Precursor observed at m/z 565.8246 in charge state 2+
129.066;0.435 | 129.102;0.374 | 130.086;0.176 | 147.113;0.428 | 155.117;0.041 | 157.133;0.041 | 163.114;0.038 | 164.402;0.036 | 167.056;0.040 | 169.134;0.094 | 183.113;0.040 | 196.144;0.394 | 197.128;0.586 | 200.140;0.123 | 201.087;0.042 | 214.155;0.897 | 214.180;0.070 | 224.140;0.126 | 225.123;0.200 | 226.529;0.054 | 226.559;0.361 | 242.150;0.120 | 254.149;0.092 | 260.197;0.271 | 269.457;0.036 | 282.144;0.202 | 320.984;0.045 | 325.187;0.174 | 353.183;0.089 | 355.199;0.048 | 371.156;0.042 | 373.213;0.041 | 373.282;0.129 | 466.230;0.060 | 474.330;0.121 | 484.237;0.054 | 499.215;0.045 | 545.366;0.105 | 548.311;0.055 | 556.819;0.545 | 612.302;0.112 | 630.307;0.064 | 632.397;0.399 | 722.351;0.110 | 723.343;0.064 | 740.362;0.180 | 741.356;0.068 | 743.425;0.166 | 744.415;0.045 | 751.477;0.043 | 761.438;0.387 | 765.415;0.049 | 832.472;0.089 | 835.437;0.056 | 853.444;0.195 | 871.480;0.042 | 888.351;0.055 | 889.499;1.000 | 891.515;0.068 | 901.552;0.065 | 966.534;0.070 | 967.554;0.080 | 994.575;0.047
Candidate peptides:
* QIGAESATLLK 0.99
Molecular formula: C49H87N13O17
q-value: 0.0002
Peak annotations: int(GA) (129.066), y1-H2O (129.102), y1-NH3 (130.086), y1 (147.113), int(AE) (201.087), a2 (214.155), b2-H2O (224.140), b2-NH3 (225.123), b2 (242.150), y2 (260.197), b3-NH3 (282.144), b4-NH3 (353.183), y3 (373.282), y4 (474.330), y5 (545.366), parent-H2O^2 (556.819), y6 (632.397), b8-H2O (740.362), y7-H2O (743.425), y7-NH3 (744.415), y7 (761.438), y8 (832.472), b9-H2O (853.444), y9-H2O (871.480), y9 (889.499), b10-H2O (966.534)

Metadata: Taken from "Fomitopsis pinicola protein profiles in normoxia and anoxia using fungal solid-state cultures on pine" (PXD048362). In terms of species, the sample is from Fomitopsis pinicola. The proteins were cleaved with trypsin. MS instrument: Orbitrap Exploris 480.